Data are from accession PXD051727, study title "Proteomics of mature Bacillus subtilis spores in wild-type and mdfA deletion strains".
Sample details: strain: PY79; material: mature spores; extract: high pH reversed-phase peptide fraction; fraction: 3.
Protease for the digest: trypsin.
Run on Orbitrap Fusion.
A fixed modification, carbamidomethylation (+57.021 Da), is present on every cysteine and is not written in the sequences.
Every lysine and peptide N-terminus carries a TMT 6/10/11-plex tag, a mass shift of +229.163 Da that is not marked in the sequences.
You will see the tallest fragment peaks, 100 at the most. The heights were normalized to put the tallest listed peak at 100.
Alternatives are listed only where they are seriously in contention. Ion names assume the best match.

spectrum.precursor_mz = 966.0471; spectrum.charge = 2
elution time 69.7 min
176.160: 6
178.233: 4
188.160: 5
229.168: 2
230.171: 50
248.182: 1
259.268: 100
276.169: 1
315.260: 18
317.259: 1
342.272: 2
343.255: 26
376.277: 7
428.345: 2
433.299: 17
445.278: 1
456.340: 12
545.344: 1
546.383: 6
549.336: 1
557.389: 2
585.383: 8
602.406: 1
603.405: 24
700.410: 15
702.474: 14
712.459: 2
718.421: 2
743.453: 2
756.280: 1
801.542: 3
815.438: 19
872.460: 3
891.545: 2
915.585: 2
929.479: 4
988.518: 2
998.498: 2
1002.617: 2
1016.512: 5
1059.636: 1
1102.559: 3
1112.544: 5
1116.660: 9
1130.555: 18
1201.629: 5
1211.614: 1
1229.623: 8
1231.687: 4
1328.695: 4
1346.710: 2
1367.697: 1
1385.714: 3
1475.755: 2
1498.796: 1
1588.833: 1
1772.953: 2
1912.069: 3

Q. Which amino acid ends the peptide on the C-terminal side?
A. K (lysine).

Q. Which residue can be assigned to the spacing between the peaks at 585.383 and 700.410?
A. The spacing of 115.027 matches aspartate (D), whose residue mass is 115.027.

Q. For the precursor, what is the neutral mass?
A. 1930.080 Da, the result of (m/z minus 1.00728) times 2.

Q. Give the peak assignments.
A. 230.171 [intact tag], 315.260 [a1], 343.255 [b1], 376.277 [y1], 428.345 [a2], 433.299 [y2], 456.340 [b2], 546.383 [y3], 557.389 [a3], 585.383 [b3], 603.405 [y4], 700.410 [b4], 702.474 [y5], 801.542 [y6], 815.438 [b5], 872.460 [b6], 915.585 [y7], 929.479 [b7], 988.518 [a8], 998.498 [b8-H2O], 1002.617 [y8], 1016.512 [b8], 1059.636 [y9], 1102.559 [a9], 1112.544 [b9-H2O], 1116.660 [y10], 1130.555 [b9], 1201.629 [a10], 1211.614 [b10-H2O], 1229.623 [b10], 1231.687 [y11], 1328.695 [b11], 1346.710 [y12], 1367.697 [b12-H2O], 1385.714 [b12], 1475.755 [y13], 1498.796 [b13], 1588.833 [y14]

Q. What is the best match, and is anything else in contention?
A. IIEDDGGSNVVGLGK
Match confidence: firm, 99%
Other candidates: none

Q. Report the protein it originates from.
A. Transcription elongation factor GreA (greA, P80240), residues 77 to 91.

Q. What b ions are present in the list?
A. b1, b2, b3, b4, b5, b6, b7, b8, b9, b10, b11, b12 and b13.

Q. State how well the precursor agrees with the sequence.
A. The error is +1.0 ppm relative to the theoretical m/z of 966.0461.

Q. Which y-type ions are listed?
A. y1, y2, y3, y4, y5, y6, y7, y8, y9, y10, y11, y12, y13 and y14.